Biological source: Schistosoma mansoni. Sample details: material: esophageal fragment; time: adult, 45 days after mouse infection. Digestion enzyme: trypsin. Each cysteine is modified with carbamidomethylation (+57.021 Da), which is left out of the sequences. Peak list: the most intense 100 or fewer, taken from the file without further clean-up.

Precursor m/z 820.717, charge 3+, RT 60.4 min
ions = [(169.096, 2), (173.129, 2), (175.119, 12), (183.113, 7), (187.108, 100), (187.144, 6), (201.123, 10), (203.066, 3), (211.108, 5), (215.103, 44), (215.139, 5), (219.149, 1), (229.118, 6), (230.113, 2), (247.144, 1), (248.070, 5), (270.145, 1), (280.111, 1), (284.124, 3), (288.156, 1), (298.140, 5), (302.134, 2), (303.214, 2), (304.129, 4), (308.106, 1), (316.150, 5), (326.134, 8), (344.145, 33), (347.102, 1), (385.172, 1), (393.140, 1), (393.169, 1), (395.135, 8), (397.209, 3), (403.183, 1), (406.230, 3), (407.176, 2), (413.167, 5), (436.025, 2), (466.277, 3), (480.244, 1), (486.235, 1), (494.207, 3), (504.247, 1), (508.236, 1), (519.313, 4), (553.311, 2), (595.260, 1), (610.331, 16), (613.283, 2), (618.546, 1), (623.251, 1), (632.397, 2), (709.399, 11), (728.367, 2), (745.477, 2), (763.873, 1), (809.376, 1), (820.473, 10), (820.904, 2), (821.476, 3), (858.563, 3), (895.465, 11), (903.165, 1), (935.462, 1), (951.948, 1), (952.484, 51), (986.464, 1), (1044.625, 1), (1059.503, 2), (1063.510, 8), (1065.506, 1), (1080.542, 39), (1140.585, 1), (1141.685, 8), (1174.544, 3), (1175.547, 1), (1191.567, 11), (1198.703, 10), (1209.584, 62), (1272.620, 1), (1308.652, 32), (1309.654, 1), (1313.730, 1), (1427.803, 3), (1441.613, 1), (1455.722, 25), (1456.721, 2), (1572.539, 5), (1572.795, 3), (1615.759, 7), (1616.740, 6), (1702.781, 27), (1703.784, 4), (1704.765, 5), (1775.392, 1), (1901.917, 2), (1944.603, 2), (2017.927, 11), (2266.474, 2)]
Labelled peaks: 187.108 (a2), 1209.584 (y11), 952.484 (y9), 215.103 (b2), 1080.542 (y10), 344.145 (b3), 1308.652 (y12), 1702.781 (y15), 1455.722 (y13), 610.331 (y5), 175.119 (y1), 2017.927 (y18), 709.399 (y6), 895.465 (y8), 1191.567 (y11-H2O), 201.123 (internal SI), 326.134 (b3-H2O), 395.135 (internal SCF), 1063.510 (y10-NH3), 1615.759 (y14), 183.113 (internal SI-H2O), 229.118 (internal VE), 248.070 (internal SC), 211.108 (internal VE-H2O), 316.150 (a3), 1703.784 (y15 isotope), 284.124 (internal VDS-H2O), 466.277 (y3), 494.207 (internal SCFV), 203.066 (internal DS), 302.134 (internal VDS), 1456.721 (y13 isotope), 553.311 (y4), 303.214 (y2), 173.129 (internal SI-CO), 728.367 (y13++), 407.176 (internal CFV), 280.111 (internal CF-CO), 308.106 (internal CF), 270.145 (internal SIS-H2O), 247.144 (internal FV), 951.948 (y17++), 504.247 (internal FVEQ), 935.462 (y9-NH3), 288.156 (internal SIS), 1309.654 (y12 isotope), 403.183 (internal DSIS), 219.149 (internal FV-CO)
ID: DVEVDSISCFVEQGGEVGSYKR
ID confidence: near certain, 99%
Modifications: only the fixed ones
Molecular formula: C104H162N28O39S
Calculated monoisotopic mass: 2459.1275 Da
Protein match: Pyruvate kinase (A0A5K4EZZ9)
Location: 186-207
Likely co-fragmented peptide: TITQGPGELLIIGTTK/2 at m/z 821.48, with 215.139 (b2), 406.230 (y4), 519.313 (y5), 632.397 (y6), 745.477 (y7), 858.563 (y8), 1044.625 (y10), 1141.685 (y11), 1198.703 (y12), 1427.803 (y14)